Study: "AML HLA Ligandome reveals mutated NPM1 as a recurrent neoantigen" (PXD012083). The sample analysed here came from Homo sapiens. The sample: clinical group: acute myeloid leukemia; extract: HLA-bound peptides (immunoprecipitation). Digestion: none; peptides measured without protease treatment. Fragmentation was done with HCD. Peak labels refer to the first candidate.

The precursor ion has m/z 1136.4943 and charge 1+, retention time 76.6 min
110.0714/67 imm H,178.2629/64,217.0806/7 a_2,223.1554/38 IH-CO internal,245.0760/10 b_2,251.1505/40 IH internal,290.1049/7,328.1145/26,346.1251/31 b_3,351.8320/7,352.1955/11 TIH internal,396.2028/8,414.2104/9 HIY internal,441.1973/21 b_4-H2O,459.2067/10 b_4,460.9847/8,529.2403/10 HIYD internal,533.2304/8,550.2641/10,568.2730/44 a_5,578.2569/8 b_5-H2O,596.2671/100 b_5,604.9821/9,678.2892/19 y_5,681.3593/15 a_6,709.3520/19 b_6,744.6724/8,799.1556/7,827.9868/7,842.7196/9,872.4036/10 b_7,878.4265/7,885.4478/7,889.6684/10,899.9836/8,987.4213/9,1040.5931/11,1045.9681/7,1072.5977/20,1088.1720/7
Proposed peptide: DETIHIYDM, confident
Modifications: none
Monoisotopic mass: 1135.4856 Da
Precursor mass error: +1.3 ppm
Share of listed intensity explained: 64%
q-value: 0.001
From protein: p21-activated protein kinase-interacting protein 1 (PAK1IP1, Q9NWT1)
Observed mass: 1135.487 Da